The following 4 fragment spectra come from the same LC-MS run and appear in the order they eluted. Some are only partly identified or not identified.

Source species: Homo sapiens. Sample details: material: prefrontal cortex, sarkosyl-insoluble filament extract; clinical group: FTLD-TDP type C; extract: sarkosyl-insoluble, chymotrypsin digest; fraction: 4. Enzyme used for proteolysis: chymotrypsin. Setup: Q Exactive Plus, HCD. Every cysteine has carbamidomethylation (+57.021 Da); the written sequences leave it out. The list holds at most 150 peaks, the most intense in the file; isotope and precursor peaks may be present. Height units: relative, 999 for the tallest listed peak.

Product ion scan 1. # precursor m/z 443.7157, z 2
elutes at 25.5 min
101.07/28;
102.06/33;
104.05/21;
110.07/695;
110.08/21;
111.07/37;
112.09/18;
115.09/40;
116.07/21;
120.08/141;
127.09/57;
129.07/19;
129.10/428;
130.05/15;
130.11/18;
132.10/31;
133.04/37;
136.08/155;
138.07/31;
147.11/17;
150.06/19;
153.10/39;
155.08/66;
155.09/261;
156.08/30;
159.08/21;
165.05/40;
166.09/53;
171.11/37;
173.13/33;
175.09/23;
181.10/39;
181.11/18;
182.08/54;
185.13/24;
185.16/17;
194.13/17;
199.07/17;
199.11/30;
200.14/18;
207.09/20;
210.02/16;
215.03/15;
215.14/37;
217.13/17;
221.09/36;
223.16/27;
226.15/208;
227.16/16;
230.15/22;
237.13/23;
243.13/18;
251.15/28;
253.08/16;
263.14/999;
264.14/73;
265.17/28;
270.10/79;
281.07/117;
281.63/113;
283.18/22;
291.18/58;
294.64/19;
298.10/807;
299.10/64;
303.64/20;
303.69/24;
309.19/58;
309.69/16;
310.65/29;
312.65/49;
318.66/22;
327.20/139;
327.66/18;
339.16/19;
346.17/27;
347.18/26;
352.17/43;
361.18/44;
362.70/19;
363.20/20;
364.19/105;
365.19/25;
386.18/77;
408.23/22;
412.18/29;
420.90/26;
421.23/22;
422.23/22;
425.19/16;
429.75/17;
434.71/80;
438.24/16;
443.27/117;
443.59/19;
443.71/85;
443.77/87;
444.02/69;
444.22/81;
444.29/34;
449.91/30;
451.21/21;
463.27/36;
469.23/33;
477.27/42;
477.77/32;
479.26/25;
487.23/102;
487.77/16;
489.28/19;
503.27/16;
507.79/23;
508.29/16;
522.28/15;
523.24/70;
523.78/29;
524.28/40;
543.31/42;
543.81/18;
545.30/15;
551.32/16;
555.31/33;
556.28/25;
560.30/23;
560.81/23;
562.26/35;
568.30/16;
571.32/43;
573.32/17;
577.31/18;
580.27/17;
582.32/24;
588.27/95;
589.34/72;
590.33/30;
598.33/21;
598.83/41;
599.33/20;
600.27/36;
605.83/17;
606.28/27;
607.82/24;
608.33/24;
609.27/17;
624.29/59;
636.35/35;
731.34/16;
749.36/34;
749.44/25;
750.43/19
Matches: no reliable match

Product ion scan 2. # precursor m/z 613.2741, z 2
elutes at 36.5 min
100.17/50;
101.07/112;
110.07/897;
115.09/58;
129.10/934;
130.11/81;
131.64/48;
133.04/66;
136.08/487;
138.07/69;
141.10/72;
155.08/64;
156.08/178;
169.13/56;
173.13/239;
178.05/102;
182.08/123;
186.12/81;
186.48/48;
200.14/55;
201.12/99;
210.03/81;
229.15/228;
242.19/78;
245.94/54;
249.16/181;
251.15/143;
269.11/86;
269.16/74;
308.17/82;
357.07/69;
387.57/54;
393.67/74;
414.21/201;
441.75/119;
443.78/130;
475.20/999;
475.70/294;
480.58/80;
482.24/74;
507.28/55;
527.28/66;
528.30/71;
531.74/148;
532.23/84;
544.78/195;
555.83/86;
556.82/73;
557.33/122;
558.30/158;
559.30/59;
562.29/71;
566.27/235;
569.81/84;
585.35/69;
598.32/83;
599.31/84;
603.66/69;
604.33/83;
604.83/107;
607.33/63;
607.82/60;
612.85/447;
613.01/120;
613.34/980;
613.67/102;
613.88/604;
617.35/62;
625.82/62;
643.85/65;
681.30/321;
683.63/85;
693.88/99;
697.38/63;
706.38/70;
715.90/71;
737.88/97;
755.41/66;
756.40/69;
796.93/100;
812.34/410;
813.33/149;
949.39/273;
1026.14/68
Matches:
  YLHMDGRGNY | 98%
Monoisotopic mass: 1224.5346 Da | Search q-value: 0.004 | Source protein: ATP-binding cassette sub-family D member 3 (ABCD3, P28288)
Explained peaks: 110.07 immonium H, 136.08 immonium Y, 182.08 y1, 249.16 a2, 414.21 b3, 475.20 y8++, 475.70 y8++ M+1, 531.74 y9++, 566.27 y5, 681.30 y6, 812.34 y7, 949.39 y8

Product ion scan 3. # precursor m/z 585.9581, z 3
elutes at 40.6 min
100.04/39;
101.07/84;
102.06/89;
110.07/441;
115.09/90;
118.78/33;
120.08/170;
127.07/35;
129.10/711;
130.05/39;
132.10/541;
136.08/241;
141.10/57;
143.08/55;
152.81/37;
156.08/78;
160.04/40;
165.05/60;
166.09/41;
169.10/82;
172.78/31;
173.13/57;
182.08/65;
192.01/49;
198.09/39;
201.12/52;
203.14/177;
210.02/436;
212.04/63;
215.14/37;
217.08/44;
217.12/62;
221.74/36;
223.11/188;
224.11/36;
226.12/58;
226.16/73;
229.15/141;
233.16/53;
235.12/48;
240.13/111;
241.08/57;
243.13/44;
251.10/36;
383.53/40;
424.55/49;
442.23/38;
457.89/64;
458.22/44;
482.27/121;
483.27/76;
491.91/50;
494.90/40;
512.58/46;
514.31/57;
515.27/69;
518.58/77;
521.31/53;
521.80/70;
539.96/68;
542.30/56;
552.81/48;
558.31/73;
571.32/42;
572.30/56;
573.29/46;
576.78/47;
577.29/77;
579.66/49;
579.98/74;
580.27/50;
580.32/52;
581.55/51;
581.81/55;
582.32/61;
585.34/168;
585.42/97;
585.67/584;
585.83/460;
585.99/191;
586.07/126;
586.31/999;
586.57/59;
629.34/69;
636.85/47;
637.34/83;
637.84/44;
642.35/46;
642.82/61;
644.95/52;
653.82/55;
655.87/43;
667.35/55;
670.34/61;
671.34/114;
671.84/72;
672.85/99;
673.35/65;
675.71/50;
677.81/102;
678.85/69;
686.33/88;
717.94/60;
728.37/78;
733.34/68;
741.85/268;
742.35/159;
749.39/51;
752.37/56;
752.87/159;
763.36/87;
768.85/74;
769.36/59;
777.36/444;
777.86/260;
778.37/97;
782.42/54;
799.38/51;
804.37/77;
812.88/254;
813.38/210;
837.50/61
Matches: no peptide assigned

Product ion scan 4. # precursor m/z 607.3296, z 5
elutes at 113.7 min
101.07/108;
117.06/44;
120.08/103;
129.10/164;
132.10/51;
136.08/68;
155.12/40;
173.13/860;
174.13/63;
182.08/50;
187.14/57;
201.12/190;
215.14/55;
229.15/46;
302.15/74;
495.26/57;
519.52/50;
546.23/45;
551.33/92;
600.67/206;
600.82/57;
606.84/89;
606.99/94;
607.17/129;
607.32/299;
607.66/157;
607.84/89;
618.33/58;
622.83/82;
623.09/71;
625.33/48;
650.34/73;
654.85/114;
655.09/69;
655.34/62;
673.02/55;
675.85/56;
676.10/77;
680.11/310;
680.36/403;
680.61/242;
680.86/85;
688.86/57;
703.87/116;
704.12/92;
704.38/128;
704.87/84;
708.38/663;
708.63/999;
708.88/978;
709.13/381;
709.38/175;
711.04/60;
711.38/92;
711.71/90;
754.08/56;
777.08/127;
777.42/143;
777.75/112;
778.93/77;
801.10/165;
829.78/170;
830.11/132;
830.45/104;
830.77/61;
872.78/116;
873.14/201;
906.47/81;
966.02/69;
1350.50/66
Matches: none found